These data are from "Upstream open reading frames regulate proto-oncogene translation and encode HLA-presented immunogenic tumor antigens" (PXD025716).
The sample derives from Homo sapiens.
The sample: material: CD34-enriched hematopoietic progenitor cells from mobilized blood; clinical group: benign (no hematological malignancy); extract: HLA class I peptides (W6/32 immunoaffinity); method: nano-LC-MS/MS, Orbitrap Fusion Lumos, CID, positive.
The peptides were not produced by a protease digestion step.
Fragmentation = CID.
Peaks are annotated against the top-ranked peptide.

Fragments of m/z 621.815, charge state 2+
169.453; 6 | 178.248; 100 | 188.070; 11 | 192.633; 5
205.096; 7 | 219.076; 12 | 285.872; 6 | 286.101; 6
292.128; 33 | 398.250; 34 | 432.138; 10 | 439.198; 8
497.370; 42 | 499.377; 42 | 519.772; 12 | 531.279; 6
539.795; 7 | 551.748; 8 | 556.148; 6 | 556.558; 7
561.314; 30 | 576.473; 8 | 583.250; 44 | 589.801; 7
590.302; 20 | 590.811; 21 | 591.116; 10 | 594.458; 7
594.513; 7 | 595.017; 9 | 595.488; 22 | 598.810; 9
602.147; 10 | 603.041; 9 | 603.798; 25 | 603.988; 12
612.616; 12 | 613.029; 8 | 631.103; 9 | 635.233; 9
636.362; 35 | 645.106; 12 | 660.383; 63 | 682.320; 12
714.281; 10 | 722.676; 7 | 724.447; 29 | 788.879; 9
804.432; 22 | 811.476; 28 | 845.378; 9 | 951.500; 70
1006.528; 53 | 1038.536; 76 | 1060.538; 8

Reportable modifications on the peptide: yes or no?
No, none to report.

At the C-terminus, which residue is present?
The residue is tryptophan (W).

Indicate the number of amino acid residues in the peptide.
11 residues.

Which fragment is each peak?
205.096 is y1, 292.128 is y2, 439.198 is y3, 583.250 is y5, 682.320 is y6, 845.378 is y7, 398.250 is b4, 561.314 is b5, 660.383 is b6, 804.432 is b8, 951.500 is b9, 1038.536 is b10, 519.772 is b10^2

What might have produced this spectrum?
* RAAVYVGSFSW, 99%

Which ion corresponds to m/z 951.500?
The identity of the m/z 951.500 peak is b9: the first 9 residues (RAAVYVGSF), charge 1+.